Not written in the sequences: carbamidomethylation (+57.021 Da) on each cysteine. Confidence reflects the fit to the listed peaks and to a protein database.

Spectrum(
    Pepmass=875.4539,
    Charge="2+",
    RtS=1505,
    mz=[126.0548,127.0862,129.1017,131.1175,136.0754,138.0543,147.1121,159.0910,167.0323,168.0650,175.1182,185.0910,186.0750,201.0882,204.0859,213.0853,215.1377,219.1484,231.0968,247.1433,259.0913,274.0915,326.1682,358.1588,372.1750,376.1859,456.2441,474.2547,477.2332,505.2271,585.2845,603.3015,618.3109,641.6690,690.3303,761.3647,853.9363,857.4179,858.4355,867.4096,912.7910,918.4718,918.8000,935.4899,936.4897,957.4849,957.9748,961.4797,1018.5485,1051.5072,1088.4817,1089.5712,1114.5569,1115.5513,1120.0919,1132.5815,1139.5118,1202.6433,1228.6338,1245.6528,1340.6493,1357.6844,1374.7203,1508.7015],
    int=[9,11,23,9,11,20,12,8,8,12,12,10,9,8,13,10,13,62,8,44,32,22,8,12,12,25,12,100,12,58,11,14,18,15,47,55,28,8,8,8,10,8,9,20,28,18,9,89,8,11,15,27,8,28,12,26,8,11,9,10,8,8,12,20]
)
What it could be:
  FVEEIK(+43.01)SIASEPTEK | 0.90
Calculated mass: 1748.8832 Da
Matched intensity: 60%
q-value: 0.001
Protein: Integrin alpha-1 (ITGA1, A0A8C0R9C3)
Residues: 352-366
Taxon: Canis lupus
Measured neutral mass: 1748.893 Da
Ion assignments: 129.1017 is y1-H2O+, 147.1121 is y1+, 213.0853 is internal-TE-H2O, 219.1484 is a2+, 231.0968 is internal-TE, 247.1433 is b2+, 259.0913 is internal-EE, 358.1588 is internal-VEE, 372.1750 is internal-EEI, 376.1859 is b3+, 456.2441 is y4-H2O+, 474.2547 is y4+, 477.2332 is a4+, 505.2271 is b4+, 585.2845 is y5-H2O+, 603.3015 is y5+, 618.3109 is b5+, 690.3303 is y6+, 761.3647 is y7+, 857.4179 is y8-NH3+, 858.4355 is b7-H2O+, 961.4797 is y9+, 1115.5513 is y10-NH3+, 1132.5815 is y10+, 1228.6338 is y11-NH3+, 1357.6844 is y12-NH3+

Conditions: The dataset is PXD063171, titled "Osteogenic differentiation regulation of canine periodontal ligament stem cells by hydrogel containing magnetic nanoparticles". Derived from Canis lupus lupus. Peptides were produced with trypsin as the protease. Instrument | Q Exactive.